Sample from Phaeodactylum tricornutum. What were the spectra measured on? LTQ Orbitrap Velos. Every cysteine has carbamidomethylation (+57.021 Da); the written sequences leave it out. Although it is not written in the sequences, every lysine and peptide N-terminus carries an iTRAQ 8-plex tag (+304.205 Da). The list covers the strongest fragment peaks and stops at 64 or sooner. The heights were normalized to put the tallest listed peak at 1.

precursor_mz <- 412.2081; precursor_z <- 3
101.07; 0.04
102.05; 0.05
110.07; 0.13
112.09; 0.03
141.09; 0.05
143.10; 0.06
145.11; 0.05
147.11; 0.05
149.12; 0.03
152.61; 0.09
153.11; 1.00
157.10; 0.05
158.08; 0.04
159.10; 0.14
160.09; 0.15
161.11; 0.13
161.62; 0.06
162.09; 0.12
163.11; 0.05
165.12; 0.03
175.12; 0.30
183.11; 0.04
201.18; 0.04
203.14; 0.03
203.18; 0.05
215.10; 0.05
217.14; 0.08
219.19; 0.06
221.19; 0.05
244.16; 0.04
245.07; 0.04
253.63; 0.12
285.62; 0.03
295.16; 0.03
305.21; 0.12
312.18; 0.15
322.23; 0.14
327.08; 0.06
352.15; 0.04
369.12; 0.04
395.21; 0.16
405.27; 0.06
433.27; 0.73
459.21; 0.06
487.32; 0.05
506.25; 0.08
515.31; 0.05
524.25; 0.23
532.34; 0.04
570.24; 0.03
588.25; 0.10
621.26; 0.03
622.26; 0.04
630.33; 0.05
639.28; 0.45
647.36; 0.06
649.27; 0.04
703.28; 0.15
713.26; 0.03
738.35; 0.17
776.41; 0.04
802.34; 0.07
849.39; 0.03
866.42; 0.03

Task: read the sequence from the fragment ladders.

The precursor appears at m/z 412.2081 with charge 3+; its neutral mass is 1233.602 Da.

y ladder, starting at 19.018 for water plus a proton, read from the C-terminus:
y1 175.12: +156.10 = R
y2 312.18: +137.06 = H
y3 459.21: +147.03 = M(+15.99)
y4 588.25: +129.04 = E
y5 703.28: +115.03 = D
y6 802.34: +99.06 = V
Interval from the last y ion to the full peptide (MH+): 432.27 = Q with the terminal +304.21

b ladder (N-terminus first), start = proton (1.007):
b1 433.27: +432.26 = Q with the terminal +304.21
b2 532.34: +99.07 = V
b3 647.36: +115.02 = D
b4 776.41: +129.05 = E
MH+ minus water minus the last b ion: 440.19 = a stretch that the mass alone does not identify

Record: peptide QVDEM[Oxidation]HR, matched; mass 1233.608 Da, calculated.

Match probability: 0.99
Annotation:
m/z 433.27: b1
m/z 639.28: y5-CH4SO
m/z 175.12: y1
m/z 524.25: y4-CH4SO
m/z 738.35: y6-CH4SO
m/z 395.21: y3-CH4SO
m/z 703.28: y5
m/z 312.18: y2
m/z 110.07: imm H
m/z 305.21: cleaved tag
m/z 588.25: y4
m/z 802.34: y6
m/z 405.27: a1
m/z 647.36: b3
m/z 459.21: y3
m/z 630.33: b3-NH3
m/z 515.31: b2-NH3
m/z 102.05: imm E
m/z 352.15: y5^2+
m/z 532.34: b2
m/z 101.07: imm Q
m/z 776.41: b4
m/z 570.24: y4-H2O
m/z 295.16: y2-NH3
m/z 285.62: y4-H2O^2+
m/z 112.09: imm R-NH3